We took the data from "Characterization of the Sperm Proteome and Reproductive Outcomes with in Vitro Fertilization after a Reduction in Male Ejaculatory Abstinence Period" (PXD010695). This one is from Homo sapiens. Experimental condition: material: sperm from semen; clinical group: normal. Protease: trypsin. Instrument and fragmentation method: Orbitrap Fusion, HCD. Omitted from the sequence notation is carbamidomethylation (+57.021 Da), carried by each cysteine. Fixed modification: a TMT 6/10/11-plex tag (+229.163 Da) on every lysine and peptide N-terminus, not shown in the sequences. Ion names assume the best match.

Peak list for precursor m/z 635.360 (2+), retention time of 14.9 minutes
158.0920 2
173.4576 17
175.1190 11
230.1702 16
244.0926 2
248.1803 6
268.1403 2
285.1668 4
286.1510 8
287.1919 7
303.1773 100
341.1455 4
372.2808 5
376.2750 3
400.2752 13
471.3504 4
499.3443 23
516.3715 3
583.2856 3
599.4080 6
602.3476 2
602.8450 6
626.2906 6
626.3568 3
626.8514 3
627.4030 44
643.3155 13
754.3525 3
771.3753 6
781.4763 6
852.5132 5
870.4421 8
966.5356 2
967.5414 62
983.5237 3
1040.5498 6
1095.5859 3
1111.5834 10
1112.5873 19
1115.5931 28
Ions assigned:
175.1190,y1
303.1773,y2
643.3155,y6
771.3753,y7
870.4421,y8
983.5237,y9
287.1919,b1
400.2752,b2
499.3443,b3
627.4030,b4
781.4763,b6
852.5132,b7
967.5414,b8
158.0920,y1-17
285.1668,y2-18
286.1510,y2-17
626.2906,y6-17
754.3525,y7-17
372.2808,a2
471.3504,a3
599.4080,a4
626.3568,prec-18^2
626.8514,prec-17^2
244.0926,int(DQ)
341.1455,int(PGAD)
230.1702,whole tag
Match: GLVQPGADQR (99%)
Mods: only the fixed ones
Chemical formula: C51[13C]4H93N16[15N]O17
Bond coverage: 8 of 9
Protein: Glutamine-rich protein 2 (QRICH2, Q9H0J4)
Taxon: Homo sapiens
Neutral mass: 1268.705 Da
Peptide ends: one end was not made by the enzyme